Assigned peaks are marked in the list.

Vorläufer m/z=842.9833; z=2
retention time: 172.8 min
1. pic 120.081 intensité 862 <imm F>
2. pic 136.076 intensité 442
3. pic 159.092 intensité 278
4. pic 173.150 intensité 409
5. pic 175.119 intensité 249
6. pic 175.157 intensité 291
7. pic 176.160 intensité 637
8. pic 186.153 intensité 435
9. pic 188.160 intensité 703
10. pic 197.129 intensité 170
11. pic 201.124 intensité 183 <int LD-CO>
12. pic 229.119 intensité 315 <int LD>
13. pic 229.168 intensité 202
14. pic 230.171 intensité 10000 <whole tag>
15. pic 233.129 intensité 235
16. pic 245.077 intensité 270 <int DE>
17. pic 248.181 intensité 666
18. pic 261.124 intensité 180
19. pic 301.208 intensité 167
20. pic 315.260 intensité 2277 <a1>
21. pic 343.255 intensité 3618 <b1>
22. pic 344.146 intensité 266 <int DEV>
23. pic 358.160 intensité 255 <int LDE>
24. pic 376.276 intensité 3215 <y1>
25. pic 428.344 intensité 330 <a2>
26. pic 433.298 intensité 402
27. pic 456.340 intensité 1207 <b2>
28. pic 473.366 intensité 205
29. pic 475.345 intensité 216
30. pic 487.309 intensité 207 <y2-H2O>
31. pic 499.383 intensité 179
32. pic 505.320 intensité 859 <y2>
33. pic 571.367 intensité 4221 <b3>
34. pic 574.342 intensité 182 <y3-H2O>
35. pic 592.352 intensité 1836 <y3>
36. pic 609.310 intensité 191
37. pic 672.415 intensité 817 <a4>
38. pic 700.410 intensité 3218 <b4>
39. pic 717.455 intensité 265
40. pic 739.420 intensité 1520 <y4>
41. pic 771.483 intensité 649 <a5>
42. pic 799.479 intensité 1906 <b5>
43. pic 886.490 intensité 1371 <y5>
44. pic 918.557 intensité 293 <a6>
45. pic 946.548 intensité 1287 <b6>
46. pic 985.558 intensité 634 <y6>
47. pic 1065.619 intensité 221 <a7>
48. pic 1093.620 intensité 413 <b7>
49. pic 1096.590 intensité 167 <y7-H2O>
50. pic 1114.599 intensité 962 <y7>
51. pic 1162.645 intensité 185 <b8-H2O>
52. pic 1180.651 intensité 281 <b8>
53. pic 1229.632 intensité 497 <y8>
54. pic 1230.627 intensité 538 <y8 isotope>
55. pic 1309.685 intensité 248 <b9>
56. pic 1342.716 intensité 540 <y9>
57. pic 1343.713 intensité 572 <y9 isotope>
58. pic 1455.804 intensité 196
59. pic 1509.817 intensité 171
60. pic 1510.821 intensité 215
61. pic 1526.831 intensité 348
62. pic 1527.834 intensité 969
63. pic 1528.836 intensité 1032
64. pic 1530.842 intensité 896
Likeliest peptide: [+229.1629]-LLDEVFFSEK[+229.1629]
Conf.: almost certain
Mods: a TMT 6/10/11-plex tag on the N-terminus and a TMT 6/10/11-plex tag on K10
Chemical formula: C74[13C]8H127N13[15N]2O22
Theoretical neutral mass: 1683.9489 Da
Precursor error: +1.9 ppm
Matched intensity: 82%
Backbone bonds with an ion: 9 of 9
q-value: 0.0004
Protein match: Proteasome subunit alpha type-4 (PSMA4, P25789)
Protein's organism: Homo sapiens
Precursor neutral mass: 1683.952 Da

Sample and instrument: The biological material was derived from Homo sapiens. The digest was prepared with trypsin. Fragmentation by HCD; spectra measured on Q Exactive.